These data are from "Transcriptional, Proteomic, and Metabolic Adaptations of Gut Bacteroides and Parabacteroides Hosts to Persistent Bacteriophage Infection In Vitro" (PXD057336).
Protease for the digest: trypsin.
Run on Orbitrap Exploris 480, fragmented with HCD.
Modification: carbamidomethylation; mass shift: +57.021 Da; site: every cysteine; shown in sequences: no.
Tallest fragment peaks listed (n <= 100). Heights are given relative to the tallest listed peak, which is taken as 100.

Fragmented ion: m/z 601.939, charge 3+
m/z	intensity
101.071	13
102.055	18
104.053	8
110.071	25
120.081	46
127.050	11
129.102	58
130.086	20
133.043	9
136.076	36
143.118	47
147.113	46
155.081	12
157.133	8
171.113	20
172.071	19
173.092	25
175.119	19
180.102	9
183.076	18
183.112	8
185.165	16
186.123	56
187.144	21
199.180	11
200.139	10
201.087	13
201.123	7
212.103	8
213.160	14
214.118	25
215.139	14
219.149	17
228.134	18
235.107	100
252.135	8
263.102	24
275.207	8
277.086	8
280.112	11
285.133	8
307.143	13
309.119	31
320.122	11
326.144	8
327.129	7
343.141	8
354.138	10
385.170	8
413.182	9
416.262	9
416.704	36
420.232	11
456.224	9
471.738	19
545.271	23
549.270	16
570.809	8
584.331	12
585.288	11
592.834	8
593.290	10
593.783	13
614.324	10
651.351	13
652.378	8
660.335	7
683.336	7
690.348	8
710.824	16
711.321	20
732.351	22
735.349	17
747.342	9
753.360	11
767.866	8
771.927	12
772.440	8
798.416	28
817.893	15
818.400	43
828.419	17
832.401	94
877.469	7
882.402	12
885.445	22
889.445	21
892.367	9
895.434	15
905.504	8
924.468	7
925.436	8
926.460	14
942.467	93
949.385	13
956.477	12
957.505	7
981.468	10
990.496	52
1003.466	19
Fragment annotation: imm. M at 104.053, y1-H2O at 129.102, y1-NH3 at 130.086, imm. C(cam) at 133.043, imm. Y at 136.076, y1 at 147.113, a2 at 200.139, b2 at 228.134, b7 at 683.336, y7 at 892.367, y8 at 949.385
Proposed sequence: INPTADAATGCGYMAYK - 90%
Modified residues: only the fixed ones
Monoisotopic mass: 1802.7968 Da
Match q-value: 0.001
Measured neutral mass: 1802.795 Da
Residues whose order the peaks leave open: I1-N2, P3-A7, A8-T9, C11-Y16
Probable second peptide in the scan: DFGSFDNFKK, 2+, precursor 602.78. Ions: b2 at 263.102, y2 at 275.207, b3 at 320.122, y6 at 798.416, y7 at 885.445, y8 at 942.467